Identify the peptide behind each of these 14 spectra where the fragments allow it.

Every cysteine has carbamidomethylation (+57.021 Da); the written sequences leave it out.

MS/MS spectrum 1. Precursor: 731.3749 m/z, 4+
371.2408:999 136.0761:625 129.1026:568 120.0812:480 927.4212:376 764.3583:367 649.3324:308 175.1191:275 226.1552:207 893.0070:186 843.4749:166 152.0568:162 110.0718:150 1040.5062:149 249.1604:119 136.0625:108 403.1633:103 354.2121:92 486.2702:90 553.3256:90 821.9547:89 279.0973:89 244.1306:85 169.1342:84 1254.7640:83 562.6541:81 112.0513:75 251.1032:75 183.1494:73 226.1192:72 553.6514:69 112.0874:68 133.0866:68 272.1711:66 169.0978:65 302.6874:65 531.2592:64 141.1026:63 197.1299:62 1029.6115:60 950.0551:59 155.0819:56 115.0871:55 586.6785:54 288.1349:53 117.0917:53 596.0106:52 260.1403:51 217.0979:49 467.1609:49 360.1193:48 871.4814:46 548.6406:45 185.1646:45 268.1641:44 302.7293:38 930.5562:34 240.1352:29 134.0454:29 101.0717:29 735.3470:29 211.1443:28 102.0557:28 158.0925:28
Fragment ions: no ion series assigned
Proposed peptide: none found

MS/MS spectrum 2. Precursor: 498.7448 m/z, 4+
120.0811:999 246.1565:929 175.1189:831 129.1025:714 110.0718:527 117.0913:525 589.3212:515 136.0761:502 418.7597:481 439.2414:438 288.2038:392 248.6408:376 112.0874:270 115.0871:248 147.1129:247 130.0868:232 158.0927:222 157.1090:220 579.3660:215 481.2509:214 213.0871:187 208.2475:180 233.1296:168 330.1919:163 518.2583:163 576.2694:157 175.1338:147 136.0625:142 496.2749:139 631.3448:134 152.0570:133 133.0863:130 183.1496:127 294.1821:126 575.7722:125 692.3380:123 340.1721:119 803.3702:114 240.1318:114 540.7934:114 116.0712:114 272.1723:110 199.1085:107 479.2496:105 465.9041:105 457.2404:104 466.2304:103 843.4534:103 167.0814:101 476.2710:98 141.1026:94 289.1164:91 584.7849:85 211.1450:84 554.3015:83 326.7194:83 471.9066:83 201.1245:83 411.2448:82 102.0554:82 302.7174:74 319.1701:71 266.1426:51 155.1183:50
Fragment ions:
175.1189	y1 +R
288.2038	y2 +L
579.3660	y5 +PPP
418.7597	y7(2+) +TR
476.2710	y8(2+) +D
540.7934	y9(2+) +E
589.3212	y10(2+) +P
157.1090	y1-H2O
158.0927	y1-NH3
199.1085	b2-NH3
457.2404	b5-H3PO4
554.3015	b6-H3PO4
102.0554	E immonium
112.0874	R-NH3 immonium
136.0761	Y immonium
Proposed peptide: SKS[Phospho]TAPYPEDTRPPPLR (tentative, 45%) / S[Phospho]KSTAPYPEDTRPPPLR (doubtful, 30%) / SKST[Phospho]APYPEDTRPPPLR (doubtful, 25%)
The peaks do not settle the modification site.

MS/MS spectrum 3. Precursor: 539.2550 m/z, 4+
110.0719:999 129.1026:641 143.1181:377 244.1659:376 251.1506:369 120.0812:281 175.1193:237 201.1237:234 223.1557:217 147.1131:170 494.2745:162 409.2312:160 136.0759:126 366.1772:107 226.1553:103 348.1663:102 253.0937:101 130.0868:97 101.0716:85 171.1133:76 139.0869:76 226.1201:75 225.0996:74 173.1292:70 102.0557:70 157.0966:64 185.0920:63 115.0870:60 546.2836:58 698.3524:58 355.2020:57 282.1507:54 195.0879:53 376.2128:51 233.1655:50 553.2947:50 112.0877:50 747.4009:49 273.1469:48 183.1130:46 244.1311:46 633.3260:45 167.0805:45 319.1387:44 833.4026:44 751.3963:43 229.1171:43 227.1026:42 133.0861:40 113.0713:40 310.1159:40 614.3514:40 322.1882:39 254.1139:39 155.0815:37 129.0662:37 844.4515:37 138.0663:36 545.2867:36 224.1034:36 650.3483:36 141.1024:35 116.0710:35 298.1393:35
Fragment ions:
147.1131	y1 +K
244.1659	y2 +P
614.3514	y5 +EIQ
376.2128	y6(2+) +H
698.3524	y12(2+)
251.1506	b2 +HL
366.1772	b3 +D
494.2745	b4 +K
129.1026	y1-H2O
130.0868	y1-NH3
226.1553	y2-H2O
355.2020	y3-NH3
348.1663	b3-H2O
282.1507	b5-H3PO4(2+)
223.1557	a2
157.0966	int PS-CO
167.0805	int PS-H2O
185.0920	int PS
201.1237	int LD-CO
225.0996	int DH-CO
226.1201	int QP
229.1171	int LD
244.1311	int DK
253.0937	int DH
101.0716	Q immonium
102.0557	E immonium
110.0719	H immonium
Proposed peptide: HLDKS[Phospho]PSADQKDHEIQPK as its M+1 isotope (fairly confident, 95%)
Matched intensity: 63%
Residues the ladder does not order: H1-L2, S5-P6, S7-D12, E14-Q16

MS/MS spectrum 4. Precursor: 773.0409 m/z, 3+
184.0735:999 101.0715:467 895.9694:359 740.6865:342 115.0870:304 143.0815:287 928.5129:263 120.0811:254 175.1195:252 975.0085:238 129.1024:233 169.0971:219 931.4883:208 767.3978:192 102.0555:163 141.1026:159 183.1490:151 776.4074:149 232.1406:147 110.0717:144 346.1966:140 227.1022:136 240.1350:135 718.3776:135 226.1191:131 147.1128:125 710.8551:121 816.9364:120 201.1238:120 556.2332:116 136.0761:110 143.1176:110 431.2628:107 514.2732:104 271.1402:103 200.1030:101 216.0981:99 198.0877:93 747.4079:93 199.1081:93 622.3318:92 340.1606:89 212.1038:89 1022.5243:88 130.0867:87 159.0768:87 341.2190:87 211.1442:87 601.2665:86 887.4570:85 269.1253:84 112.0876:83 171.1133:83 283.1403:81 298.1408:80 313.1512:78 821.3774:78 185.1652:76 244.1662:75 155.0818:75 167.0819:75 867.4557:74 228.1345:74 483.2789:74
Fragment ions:
175.1195	y1 +R
232.1406	y2 +G
143.0815	b2 +AA
271.1402	b3 +Q
514.2732	y5-H3PO4
710.8551	y13-H3PO4(2+)
767.3978	y14-H3PO4(2+)
816.9364	y15-H3PO4(2+)
867.4557	y16-H3PO4(2+)
895.9694	y17-H3PO4(2+)
931.4883	y18-H3PO4(2+)
975.0085	y19-H3PO4(2+)
340.1606	b4-H2O
115.0870	a2
198.0877	int SAG-H2O
216.0981	int SAG
101.0715	Q immonium
110.0717	H immonium
112.0876	R-NH3 immonium
Proposed peptide: AAQSAGTVLSNSPIRHDS[Phospho]VNGR (fairly confident, 95%)
Matched intensity: 36%
Residues the ladder does not order: S4-N20

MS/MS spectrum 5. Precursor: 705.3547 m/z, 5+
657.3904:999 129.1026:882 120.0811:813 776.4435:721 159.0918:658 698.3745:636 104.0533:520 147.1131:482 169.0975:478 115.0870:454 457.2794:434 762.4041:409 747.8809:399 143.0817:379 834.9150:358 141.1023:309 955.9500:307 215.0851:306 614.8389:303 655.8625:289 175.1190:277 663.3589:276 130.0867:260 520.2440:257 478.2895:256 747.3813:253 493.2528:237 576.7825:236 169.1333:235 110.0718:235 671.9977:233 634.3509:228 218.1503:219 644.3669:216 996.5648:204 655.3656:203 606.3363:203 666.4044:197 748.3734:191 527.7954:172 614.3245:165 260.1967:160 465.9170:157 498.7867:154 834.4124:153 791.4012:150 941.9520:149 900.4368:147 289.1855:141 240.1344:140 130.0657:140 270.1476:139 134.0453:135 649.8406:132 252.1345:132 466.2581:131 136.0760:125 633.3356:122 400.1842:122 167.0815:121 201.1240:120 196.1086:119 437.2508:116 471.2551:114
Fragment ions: no ion series assigned
Proposed peptide: unassigned

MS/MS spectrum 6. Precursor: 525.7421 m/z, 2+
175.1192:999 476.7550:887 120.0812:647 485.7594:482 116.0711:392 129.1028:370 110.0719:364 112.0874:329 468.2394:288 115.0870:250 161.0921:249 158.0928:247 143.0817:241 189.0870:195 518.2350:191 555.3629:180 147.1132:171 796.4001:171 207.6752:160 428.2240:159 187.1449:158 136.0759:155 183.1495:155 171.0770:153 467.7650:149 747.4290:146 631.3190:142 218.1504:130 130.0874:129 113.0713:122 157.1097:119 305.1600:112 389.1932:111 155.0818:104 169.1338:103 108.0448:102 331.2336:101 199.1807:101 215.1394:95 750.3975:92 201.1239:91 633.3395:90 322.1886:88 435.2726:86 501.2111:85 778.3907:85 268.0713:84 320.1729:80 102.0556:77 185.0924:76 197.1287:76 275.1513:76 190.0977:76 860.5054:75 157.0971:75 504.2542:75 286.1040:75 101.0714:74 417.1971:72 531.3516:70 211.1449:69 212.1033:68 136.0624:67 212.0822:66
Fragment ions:
175.1192	y1 +R
322.1886	y2 +F
435.2726	y3 +I
320.1729	b2 +RY
157.1097	y1-H2O
158.0928	y1-NH3
305.1600	y2-NH3
633.3395	y5-H3PO4
796.4001	y6-H3PO4
389.1932	b3-H3PO4
518.2350	b4-H3PO4
631.3190	b5-H3PO4
778.3907	b6-H3PO4
476.7550	p-H3PO4(2+)
102.0556	E immonium
112.0874	R-NH3 immonium
120.0812	F immonium
136.0759	Y immonium
Proposed peptide: RYS[Phospho]EIFR (confident, 99%)
Matched intensity: 41%
Residues the ladder does not order: R1-Y2, S3-E4

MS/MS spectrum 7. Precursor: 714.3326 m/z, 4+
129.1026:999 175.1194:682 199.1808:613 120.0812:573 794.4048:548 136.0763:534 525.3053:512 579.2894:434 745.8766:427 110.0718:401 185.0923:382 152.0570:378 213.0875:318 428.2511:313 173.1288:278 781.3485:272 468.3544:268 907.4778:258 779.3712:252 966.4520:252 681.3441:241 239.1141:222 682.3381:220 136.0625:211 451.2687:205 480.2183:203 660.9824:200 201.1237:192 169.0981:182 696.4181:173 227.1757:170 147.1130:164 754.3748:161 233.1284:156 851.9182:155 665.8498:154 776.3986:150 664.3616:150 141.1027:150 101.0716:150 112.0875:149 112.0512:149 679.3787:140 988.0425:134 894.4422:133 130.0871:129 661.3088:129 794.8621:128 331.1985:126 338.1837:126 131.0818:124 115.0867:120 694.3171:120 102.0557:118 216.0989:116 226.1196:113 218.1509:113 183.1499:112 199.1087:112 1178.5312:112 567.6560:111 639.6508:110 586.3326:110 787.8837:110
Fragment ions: no ion series assigned
Proposed peptide: not identified

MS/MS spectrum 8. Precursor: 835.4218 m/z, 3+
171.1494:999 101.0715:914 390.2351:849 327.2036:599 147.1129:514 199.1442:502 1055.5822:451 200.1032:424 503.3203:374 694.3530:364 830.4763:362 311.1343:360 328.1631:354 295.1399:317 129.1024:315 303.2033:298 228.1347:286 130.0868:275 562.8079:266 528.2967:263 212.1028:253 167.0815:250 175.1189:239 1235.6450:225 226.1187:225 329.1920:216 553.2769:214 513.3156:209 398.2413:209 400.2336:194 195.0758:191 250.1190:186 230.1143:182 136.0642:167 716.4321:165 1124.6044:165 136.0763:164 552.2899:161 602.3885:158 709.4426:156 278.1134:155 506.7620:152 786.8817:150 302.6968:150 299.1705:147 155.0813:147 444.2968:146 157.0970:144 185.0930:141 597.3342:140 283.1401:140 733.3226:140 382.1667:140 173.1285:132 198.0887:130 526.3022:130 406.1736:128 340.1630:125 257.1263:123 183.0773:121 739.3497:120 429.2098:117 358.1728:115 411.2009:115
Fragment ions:
147.1129	y1 +K
303.2033	y3 +GV
390.2351	y4 +S
503.3203	y5 +I
602.3885	y6 +V
716.4321	y7 +N
830.4763	y8 +N
528.2967	y10(2+) +PQ
199.1442	b2 +VV
327.2036	b3 +Q
398.2413	b4 +A
526.3022	b5 +Q
597.3342	b6 +A
129.1024	y1-H2O
130.0868	y1-NH3
1124.6044	y11-H3PO4
562.8079	y11-H3PO4(2+)
171.1494	a2
157.0970	int GV
200.1032	int QA
212.1028	int TQ-H2O
226.1187	int PQ
228.1347	int VQ
230.1143	int TQ
257.1263	int QQ
299.1705	int VQA
328.1631	int QAQ
340.1630	int PQN
358.1728	int TQQ
429.2098	int QATQ
553.2769	int PQNNV
101.0715	Q immonium
Proposed peptide: VVQAQATQQTVQS[Phospho]PQNNVISGVK (confident, 98%)
Matched intensity: 63%
Residues the ladder does not order: T7-S13, P14-Q15, G21-V22

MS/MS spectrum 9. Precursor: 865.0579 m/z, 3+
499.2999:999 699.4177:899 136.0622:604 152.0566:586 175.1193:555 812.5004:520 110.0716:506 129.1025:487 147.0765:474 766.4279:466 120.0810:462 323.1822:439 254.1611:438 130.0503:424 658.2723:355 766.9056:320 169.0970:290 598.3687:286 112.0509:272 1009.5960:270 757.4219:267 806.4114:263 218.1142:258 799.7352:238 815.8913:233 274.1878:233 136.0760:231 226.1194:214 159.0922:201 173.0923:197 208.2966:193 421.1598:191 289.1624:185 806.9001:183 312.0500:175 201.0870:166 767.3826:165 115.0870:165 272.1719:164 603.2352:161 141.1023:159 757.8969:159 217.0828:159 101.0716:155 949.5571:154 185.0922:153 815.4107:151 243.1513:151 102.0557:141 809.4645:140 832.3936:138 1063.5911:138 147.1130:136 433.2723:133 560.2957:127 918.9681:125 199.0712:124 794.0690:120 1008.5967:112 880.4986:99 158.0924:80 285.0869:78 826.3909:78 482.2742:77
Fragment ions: no ion series assigned
Proposed peptide: no peptide assigned

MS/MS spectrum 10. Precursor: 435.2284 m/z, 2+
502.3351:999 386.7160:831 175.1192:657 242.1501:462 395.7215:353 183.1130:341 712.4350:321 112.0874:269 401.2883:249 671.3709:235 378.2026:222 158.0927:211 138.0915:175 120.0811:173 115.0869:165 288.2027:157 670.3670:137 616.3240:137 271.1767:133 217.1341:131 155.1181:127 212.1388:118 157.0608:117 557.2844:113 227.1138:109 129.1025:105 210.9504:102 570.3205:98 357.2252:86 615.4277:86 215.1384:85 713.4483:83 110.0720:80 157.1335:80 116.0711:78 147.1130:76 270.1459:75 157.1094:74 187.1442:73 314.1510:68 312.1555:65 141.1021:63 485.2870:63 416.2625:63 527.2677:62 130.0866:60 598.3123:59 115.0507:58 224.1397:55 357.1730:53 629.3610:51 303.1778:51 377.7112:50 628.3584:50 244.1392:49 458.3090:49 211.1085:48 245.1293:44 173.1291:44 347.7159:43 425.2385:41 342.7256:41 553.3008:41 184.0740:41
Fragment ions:
175.1192	y1 +R
288.2027	y2 +I
401.2883	y3 +L
502.3351	y4 +T
157.1094	y1-H2O
158.0927	y1-NH3
271.1767	y2-NH3
342.7256	y6-H3PO4(2+)
157.0608	b2-H3PO4
270.1459	b3-H3PO4
112.0874	R-NH3 immonium
Proposed peptide: SS[Phospho]ITLIR (leaning, 70%) / S[Phospho]SITLIR (doubtful, 30%)
The peaks do not settle the modification site.

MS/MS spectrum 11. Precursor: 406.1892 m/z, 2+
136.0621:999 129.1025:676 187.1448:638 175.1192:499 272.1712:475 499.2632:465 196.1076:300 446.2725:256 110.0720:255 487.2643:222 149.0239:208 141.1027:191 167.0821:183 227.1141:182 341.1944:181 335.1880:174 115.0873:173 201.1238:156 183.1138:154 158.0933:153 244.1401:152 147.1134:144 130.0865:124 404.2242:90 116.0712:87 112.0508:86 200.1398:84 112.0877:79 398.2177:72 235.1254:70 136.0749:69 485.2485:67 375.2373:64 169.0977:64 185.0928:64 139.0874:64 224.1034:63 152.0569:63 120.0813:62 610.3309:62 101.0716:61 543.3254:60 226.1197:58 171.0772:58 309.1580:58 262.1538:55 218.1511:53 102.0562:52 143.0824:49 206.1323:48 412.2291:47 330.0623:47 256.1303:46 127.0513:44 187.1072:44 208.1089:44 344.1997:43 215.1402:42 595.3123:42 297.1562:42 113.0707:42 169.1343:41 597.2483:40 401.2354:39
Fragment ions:
175.1192	y1 +R
262.1538	y2 +S
375.2373	y3 +I
446.2725	y4 +A
543.3254	y5 +P
272.1712	y5(2+)
158.0933	y1-NH3
244.1401	y2-H2O
171.0772	b2-H3PO4
112.0877	R-NH3 immonium
Proposed peptide: TS[Phospho]PAISR (fairly confident, 90%) / T[Phospho]SPAISR (doubtful, 10%)
The peaks do not settle the modification site.
Matched intensity: 20%
Residues the ladder does not order: T1-S2

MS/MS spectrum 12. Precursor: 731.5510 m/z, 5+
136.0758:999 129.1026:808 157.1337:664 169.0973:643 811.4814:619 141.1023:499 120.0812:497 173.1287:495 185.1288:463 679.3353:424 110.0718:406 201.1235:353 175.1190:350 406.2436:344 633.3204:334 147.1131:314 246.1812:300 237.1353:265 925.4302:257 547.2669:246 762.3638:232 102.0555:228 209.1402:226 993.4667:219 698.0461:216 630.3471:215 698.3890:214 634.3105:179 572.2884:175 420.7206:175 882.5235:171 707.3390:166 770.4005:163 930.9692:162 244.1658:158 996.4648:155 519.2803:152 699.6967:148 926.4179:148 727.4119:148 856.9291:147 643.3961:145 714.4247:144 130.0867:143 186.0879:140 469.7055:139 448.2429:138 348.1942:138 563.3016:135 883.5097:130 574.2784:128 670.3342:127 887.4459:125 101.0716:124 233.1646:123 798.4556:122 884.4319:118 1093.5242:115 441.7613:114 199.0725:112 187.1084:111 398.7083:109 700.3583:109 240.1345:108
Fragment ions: no ion series assigned
Proposed peptide: none found

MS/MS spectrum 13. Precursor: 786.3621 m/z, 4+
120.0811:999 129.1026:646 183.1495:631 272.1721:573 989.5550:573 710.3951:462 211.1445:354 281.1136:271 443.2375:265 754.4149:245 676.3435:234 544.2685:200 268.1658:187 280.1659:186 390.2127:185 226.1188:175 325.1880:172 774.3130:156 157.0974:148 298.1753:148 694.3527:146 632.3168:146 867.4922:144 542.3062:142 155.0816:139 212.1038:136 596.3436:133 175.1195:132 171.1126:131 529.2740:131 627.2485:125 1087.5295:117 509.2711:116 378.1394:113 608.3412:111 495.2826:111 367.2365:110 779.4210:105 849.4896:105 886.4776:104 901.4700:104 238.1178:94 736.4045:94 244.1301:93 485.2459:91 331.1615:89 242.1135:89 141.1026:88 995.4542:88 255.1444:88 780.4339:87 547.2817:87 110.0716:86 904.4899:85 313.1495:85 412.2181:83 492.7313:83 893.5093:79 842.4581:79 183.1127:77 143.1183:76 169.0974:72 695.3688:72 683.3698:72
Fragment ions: no ion series assigned
Proposed peptide: no confident match

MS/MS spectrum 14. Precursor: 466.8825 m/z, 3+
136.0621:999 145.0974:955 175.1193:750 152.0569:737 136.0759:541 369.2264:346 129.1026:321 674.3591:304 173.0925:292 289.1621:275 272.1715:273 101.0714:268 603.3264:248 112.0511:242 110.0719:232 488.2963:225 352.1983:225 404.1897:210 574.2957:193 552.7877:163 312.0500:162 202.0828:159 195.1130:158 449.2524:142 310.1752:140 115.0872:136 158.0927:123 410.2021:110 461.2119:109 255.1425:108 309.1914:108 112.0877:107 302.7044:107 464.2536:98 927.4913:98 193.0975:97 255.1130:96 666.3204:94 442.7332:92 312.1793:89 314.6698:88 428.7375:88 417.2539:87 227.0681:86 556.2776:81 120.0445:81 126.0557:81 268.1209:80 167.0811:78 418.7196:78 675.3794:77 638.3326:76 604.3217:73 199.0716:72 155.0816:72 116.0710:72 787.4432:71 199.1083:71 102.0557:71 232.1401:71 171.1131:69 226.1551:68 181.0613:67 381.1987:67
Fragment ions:
175.1193	y1 +R
417.2539	y3 +NK
488.2963	y4 +A
603.3264	y5 +D
674.3591	y6 +A
787.4432	y7 +L
173.0925	b2 +TA
158.0927	y1-NH3
428.7375	y8-H3PO4(2+)
464.2536	y9-H3PO4(2+)
155.0816	b2-H2O
145.0974	a2
461.2119	p-NH3(3+)
112.0877	R-NH3 immonium
604.3217	y5 13C
Proposed peptide: TASNAS[Phospho]LADANKR (confident, 98%)
Matched intensity: 30%
Residues the ladder does not order: T1-A2, S3-S6, N11-K12

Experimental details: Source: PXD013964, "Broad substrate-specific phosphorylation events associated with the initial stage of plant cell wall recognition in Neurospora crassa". The sample originates from Neurospora crassa. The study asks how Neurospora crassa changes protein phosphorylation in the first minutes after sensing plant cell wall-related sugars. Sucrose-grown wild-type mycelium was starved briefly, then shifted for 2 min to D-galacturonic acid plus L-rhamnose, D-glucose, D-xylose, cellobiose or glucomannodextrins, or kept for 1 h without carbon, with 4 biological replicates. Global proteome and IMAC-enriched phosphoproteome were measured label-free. Instrument used: Q Exactive.